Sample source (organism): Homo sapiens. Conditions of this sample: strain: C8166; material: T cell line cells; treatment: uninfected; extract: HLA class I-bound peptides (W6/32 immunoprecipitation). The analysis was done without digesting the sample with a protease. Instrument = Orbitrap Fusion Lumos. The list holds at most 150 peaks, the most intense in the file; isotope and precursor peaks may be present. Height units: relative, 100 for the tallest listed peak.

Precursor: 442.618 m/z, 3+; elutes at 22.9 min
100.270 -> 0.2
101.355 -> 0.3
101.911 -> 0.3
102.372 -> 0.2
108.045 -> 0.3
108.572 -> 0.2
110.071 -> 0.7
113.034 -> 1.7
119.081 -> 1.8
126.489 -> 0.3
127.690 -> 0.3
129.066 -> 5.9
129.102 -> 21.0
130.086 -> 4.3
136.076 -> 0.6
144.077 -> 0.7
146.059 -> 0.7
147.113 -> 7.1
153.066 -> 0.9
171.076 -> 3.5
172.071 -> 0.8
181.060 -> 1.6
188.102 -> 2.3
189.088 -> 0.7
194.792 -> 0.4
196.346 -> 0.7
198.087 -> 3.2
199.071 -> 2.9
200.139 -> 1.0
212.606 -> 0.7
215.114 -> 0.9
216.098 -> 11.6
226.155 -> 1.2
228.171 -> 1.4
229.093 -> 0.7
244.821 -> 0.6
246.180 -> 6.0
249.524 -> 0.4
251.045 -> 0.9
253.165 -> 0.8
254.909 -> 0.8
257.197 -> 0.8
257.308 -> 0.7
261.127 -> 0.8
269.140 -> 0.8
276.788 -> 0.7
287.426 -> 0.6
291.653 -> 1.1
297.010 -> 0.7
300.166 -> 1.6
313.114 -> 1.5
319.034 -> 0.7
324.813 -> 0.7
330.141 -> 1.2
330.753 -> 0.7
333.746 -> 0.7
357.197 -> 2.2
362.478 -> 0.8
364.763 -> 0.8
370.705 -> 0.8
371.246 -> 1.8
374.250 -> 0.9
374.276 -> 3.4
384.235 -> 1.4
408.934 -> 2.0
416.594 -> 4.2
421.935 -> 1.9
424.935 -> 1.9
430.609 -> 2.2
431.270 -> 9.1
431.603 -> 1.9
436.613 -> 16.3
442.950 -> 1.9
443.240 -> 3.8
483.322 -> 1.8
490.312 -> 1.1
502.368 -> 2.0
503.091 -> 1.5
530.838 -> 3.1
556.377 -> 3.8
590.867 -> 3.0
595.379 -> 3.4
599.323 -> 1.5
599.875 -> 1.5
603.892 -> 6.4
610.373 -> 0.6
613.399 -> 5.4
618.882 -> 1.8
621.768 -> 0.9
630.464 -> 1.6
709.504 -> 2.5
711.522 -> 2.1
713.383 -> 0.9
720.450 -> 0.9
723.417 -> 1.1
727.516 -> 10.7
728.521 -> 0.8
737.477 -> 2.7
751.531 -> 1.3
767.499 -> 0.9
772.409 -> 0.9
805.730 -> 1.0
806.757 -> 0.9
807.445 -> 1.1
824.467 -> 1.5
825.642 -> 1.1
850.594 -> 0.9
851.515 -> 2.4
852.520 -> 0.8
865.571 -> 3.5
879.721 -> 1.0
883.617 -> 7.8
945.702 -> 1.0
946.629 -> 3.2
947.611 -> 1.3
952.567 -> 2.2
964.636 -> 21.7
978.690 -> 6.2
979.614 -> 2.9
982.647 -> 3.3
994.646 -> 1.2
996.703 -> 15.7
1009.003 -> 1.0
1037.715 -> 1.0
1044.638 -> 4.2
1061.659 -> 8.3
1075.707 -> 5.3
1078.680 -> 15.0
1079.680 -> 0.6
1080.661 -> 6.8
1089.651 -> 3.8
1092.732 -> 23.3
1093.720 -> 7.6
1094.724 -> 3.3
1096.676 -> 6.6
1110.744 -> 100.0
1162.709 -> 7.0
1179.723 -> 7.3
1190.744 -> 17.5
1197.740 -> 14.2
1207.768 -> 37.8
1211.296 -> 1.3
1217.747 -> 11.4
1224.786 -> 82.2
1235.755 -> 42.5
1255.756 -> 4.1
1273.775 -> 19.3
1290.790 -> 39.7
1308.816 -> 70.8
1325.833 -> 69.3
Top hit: TNNLRPKKKVK
Conf.: very strong
Could also be: none in contention
Chemical formula: C58H108N20O15
Monoisotopic mass: 1324.8303 Da
Explained intensity: 50%
Cleavages seen: 10 of 10
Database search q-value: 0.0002
Protein match: Ubiquitin-ribosomal protein eL40 fusion protein (UBA52, P62987)
Location: 118-128
Taxon: Homo sapiens
Measured neutral mass: 1324.832 Da
Residues the ladder does not order: none
Annotation: y1-18 (129.102); y1-17 (130.086); y1 (147.113); a2 (188.102); b2-18 (198.087); b2-17 (199.071); b2 (216.098); int PK (226.155); y2-18 (228.171); int NN (229.093); y2 (246.180); int KK (257.197); b5-17^2 (291.653); b5^2 (300.166); b3-17 (313.114); b3 (330.141); y3 (374.276); int NLR (384.235); y10^3 (408.934); precursor-18^3 (436.613); y4 (502.368); b5 (599.323); y5 (630.464); y6 (727.516); y6 iso1 (728.521); b7-17 (807.445); b7 (824.467); y7 (883.617); b8 (952.567); y8 (996.703); b9 (1080.661); y9-17 (1093.720); y9-17 iso1 (1094.724); y9 (1110.744); b10-17 (1162.709); b10 (1179.723); y10-17 (1207.768); y10 (1224.786); precursor (1325.833)